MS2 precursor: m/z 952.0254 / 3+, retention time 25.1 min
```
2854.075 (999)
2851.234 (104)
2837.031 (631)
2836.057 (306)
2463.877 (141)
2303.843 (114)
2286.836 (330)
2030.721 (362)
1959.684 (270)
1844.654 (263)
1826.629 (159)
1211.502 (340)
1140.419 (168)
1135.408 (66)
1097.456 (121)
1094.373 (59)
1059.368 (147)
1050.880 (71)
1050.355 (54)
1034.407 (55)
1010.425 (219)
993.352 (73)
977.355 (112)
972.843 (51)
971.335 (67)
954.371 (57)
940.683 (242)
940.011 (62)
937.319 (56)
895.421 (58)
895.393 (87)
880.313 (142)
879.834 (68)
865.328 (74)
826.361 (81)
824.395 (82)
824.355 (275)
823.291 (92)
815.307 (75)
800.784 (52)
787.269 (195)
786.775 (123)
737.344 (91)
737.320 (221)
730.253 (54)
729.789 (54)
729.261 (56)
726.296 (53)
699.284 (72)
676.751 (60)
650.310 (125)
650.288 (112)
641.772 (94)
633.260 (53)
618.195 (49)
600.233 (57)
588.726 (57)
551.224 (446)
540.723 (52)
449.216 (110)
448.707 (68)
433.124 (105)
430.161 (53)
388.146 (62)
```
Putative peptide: RYEPY[Phospho]GMYSDDDANSDASSVC[Carbamidomethyl]SER, highly likely, 85%; else RY[Phospho]EPYGMYSDDDANSDASSVC[Carbamidomethyl]SER, less likely, 5%; else RYEPYGMY[Phospho]SDDDANSDASSVC[Carbamidomethyl]SER, less likely, 5%
Positional isomers that this scan does not fully resolve.
PTMs: phosphorylation on Y5 and carbamidomethylation on C21 | Molecular formula: C112H165N32O50PS2 | Monoisotopic mass: 2853.0531 Da | Error: +0.4 ppm | Bond coverage: 14 of 23 | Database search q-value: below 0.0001 | Source protein: CLIP-associating protein 1 (CLASP1, Q7Z460) | Species: Homo sapiens | Order not shown by the fragments: R1-E3, P4-M7, S9-D11, S22-R24
Ions assigned (first sequence): 388.146 -> int. DANS; 433.124 -> int. SDDD; 449.216 -> b3; 540.723 -> y10-NH3++; 551.224 -> y4; 633.260 -> y5-NH3; 641.772 -> y12++; 650.288 -> y5; 699.284 -> y13++; 729.261 -> b11++; 737.320 -> y6; 786.775 -> b12++; 824.355 -> y7; 895.393 -> y8; 971.335 -> b16-H2O++; 977.355 -> b7; 1010.425 -> y9; 1050.355 -> b18-H2O++; 1050.880 -> b18-NH3++; 1059.368 -> b18++; 1094.373 -> b19-NH3++; 1097.456 -> y10; 1140.419 -> b8; 1211.502 -> y11; 1826.629 -> b15-H2O; 1844.654 -> b15; 1959.684 -> b16; 2030.721 -> b17; 2286.836 -> b20-NH3; 2303.843 -> b20; 2463.877 -> b21; 2854.075 -> prec

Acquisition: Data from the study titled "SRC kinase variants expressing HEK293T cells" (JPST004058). The analysed material came from Homo sapiens. Conditions of this sample: strain: HEK293T; material: cell lysate; extract: TiO2 phosphopeptide enrichment. Proteolysis: trypsin.